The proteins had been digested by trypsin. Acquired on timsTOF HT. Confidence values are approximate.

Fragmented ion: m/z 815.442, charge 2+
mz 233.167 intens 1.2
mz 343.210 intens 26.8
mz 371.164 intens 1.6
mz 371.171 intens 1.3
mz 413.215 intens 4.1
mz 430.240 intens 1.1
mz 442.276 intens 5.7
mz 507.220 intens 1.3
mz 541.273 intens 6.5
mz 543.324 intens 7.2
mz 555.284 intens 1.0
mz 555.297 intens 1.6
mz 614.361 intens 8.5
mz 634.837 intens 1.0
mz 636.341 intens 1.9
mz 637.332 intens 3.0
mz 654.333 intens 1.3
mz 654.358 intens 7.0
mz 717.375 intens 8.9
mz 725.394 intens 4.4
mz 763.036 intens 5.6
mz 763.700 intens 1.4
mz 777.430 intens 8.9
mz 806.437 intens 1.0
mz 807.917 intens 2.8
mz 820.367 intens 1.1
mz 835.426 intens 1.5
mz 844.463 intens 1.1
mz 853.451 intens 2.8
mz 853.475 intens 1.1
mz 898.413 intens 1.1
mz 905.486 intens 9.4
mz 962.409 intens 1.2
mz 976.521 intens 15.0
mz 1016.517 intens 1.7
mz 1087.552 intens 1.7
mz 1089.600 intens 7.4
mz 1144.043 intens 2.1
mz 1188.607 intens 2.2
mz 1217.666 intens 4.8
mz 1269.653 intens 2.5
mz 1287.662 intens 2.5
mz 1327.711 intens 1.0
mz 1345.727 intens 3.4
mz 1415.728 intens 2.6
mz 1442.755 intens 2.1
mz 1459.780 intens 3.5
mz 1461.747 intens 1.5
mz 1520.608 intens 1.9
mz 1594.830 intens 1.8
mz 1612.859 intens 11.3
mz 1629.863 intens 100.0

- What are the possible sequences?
  VANQQLAQYATVPAR
ID confidence: 99%

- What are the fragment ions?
  precursor = 1629.863, y3 = 343.210, y9 = 976.521, y8 = 905.486, y7 = 777.430, y6 = 614.361, y10 = 1089.600, y5 = 543.324, b6 = 654.358, b5 = 541.273, y4 = 442.276, y11 = 1217.666, b7 = 725.394, b4 = 413.215, y13 = 1459.780, y12 = 1345.727, b6-NH3 = 637.332, b8 = 853.451, b12 = 1287.662, b12-H2O = 1269.653, b11 = 1188.607, y13-NH3 = 1442.755, b6-H2O = 636.341, b10 = 1087.552, b9 = 1016.517, internal NQQ = 371.171, y12-H2O = 1327.711, precursor-H2O++ = 806.437

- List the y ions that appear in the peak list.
  y3, y4, y5, y6, y7, y8, y9, y10, y11, y12 and y13.

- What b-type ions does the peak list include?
  b4, b5, b6, b7, b8, b9, b10, b11 and b12.

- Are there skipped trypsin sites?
  It has none.